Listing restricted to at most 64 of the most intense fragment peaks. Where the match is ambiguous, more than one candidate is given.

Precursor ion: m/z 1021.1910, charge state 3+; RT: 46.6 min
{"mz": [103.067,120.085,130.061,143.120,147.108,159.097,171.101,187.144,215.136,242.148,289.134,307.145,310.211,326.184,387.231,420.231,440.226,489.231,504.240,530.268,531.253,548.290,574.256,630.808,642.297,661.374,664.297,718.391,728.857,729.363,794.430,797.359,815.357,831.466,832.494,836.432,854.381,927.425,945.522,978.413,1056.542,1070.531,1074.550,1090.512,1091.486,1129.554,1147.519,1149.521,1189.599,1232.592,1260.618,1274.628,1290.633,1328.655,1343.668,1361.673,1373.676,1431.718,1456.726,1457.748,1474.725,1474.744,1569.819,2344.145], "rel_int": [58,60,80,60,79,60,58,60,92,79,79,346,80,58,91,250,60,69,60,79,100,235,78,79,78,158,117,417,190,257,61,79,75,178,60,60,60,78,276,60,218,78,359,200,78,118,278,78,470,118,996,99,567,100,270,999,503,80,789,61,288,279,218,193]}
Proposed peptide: GIFGAGAHTDYGLITLLATDENLGLQIC[Carbamidomethyl]K
Estimated confidence: 0.99
Also possible: n/a
Modifications: carbamidomethylation on C28; Chemical formula: C136H217N35O43S; Precursor error: -2.6 ppm; Backbone bonds with an ion: 18 of 28; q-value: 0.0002; Precursor neutral mass: 3060.551 Da; Order not shown by the fragments: G1-D10, C28-K29
What each peak is: a2 = 143.12, int. LQ = 242.15, y2-H2O = 289.13, y2 = 307.15, y3 = 420.23, y4-NH3 = 531.25, y4 = 548.29, b12 2+ = 574.26, b13 2+ = 630.81, y5 = 661.37, y6 = 718.39, b15-H2O 2+ = 728.86, y13-NH3 2+ = 729.36, y14 2+ = 794.43, y7 = 831.47, y15-NH3 2+ = 836.43, b10 = 927.43, y8 = 945.52, y9-H2O = 1056.54, y9 = 1074.55, b11 = 1090.51, b12 = 1147.52, y10 = 1189.60, b13 = 1260.62, y11 = 1290.63, y12-H2O = 1343.67, y12 = 1361.67, b14 = 1373.68, b15-H2O = 1456.73, y13-NH3 = 1457.75, b15 = 1474.73, y13 = 1474.74, b16-H2O = 1569.82, b23 = 2344.15

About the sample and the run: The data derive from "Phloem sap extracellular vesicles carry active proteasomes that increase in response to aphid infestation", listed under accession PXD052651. This one is from Cucumis melo var. momordica. The study characterises the proteome of extracellular vesicles isolated from melon phloem sap and asks how it changes in response to aphid infestation. Vesicle samples from aphid-infested and non-infested plants were analysed; each run holds two pooled samples, with two runs per condition. Protease for the digest: trypsin. The spectra were recorded on TripleTOF 5600.